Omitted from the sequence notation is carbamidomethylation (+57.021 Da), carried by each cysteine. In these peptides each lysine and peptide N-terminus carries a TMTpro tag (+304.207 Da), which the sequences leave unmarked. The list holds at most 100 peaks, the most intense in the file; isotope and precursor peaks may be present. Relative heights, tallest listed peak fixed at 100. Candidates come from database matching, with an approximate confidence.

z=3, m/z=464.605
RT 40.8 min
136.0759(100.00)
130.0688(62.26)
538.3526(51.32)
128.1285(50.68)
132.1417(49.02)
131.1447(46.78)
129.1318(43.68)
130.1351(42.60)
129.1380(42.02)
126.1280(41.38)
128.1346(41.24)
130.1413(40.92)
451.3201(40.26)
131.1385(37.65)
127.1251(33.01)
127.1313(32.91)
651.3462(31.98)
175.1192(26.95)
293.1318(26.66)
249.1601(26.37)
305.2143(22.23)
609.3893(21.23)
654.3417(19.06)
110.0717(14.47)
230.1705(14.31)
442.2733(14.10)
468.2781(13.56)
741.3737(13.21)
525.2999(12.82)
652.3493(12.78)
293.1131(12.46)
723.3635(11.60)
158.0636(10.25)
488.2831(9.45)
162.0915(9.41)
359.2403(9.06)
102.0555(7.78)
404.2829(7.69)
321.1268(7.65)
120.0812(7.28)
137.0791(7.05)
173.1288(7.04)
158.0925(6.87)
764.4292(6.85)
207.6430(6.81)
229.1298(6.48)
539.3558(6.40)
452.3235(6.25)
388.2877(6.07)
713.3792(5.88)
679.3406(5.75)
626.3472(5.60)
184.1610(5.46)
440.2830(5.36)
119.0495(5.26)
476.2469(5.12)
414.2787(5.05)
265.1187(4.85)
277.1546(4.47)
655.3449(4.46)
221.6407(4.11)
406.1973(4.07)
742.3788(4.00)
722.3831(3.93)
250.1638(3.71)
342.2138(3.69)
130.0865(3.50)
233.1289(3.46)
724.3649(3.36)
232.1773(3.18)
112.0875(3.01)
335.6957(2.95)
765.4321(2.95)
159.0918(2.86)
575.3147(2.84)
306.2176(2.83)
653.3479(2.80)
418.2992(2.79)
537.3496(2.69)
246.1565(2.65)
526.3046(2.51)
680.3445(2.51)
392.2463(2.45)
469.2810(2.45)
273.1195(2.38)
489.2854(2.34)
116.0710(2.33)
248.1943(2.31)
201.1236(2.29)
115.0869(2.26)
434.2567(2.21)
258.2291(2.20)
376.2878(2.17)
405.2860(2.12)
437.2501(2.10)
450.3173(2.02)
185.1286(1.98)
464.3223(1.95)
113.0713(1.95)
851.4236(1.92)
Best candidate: YGESISK
Probability correct: 0.98
Modified residues: only the fixed ones; Cleavages seen: 6 of 6; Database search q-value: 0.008
Peak assignments:
451.3201 → y1
538.3526 → y2
434.2567 → y5^2+
468.2781 → b1
525.2999 → b2
654.3417 → b3
741.3737 → b4
723.3635 → b4-18
440.2830 → a1
626.3472 → a3
713.3792 → a4
102.0555 → imm E
136.0759 → imm Y
305.2143 → whole tag
126.1280 → reporter
127.1251 → reporter
127.1313 → reporter
128.1285 → reporter
128.1346 → reporter
129.1318 → reporter
129.1380 → reporter
130.1351 → reporter
130.1413 → reporter
131.1385 → reporter
131.1447 → reporter
132.1417 → reporter
137.0791 → imm Y M+1
306.2176 → whole tag M+1
452.3235 → y1 M+1
469.2810 → b1 M+1
526.3046 → b2 M+1
539.3558 → y2 M+1
655.3449 → b3 M+1
724.3649 → b4-18 M+1
742.3788 → b4 M+1

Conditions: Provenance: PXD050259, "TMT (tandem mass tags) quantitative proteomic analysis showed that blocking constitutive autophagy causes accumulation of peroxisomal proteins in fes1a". The sample material stems from Arabidopsis thaliana. Conditions of this sample: material: seedlings; medium: MS solid medium. The enzyme used for digestion was trypsin. MS instrument: Q Exactive HF | fragmentation: HCD.